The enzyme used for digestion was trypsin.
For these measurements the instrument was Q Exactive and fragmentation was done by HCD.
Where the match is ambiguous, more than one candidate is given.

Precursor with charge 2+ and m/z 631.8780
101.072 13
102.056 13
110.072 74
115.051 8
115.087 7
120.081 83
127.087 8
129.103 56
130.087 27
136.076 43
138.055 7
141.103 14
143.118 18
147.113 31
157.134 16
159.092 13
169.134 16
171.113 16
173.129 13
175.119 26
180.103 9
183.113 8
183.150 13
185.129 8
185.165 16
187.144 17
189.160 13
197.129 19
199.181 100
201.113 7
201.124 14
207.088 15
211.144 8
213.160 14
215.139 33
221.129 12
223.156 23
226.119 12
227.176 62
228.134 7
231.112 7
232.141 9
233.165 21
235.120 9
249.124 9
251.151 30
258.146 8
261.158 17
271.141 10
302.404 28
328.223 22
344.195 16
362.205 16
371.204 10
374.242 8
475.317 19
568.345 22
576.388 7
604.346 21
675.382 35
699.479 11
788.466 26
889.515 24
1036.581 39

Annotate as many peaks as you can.
101.072,immonium Q
120.081,immonium F
129.103,y(1)-18
130.087,y(1)-17
147.113,y(1)
199.181,a(2)
227.176,b(2)
344.195,y(3)-18
362.205,y(3)
374.242,b(3)
604.346,y(4)
675.382,y(5)
788.466,y(6)
889.515,y(7)
1036.581,y(8)

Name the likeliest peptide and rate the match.
ILFTLAK[+114.0429]QSK [99%]

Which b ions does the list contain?
b2 and b3.

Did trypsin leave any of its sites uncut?
No site was missed.

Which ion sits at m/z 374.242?
The m/z 374.242 peak is b(3), meaning the first 3 residues (ILF), charge 1+.